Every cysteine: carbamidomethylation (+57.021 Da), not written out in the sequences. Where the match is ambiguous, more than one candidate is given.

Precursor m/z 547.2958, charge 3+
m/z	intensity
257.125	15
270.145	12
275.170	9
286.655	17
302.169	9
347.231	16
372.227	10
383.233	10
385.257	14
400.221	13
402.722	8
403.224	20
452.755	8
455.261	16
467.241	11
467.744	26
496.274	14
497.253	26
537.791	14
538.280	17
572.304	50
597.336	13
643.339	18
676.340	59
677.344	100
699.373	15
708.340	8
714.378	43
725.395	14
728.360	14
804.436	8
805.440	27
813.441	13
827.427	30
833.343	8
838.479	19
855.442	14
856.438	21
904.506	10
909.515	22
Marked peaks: 275.170: y2, 572.304: y5, 286.655: y5++, 643.339: y6, 714.378: y7, 813.441: y8, 699.373: y14++, 728.360: b7, 827.427: b8
Candidate: LEGGEKNVVAAPAEQK (0.90)
Mods: none
Molecular formula: C70H118N20O25
Calculated mass: 1638.8577 Da
Bonds covered: 7 of 15
Precursor neutral mass: 1638.866 Da
Residues whose order the peaks leave open: L1-E2, G3-N7, P12-E14, Q15-K16

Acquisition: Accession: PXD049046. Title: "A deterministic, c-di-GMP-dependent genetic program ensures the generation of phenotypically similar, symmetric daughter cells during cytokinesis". The material is from Myxococcus xanthus. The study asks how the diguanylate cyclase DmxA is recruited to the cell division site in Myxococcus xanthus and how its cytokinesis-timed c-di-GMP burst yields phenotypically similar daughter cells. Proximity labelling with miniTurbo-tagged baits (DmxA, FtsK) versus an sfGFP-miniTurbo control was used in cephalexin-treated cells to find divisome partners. Experimental condition: material: cells; treatment: biotin 100 µM and cephalexin 35 µg/ml; time: 4 h; medium: 1% CTT liquid medium; extract: streptavidin enrichment of biotinylated proteins, on-bead tryptic digest. For digestion, trypsin was used. Instrument used: Orbitrap Exploris 480. Fragmentation used: HCD.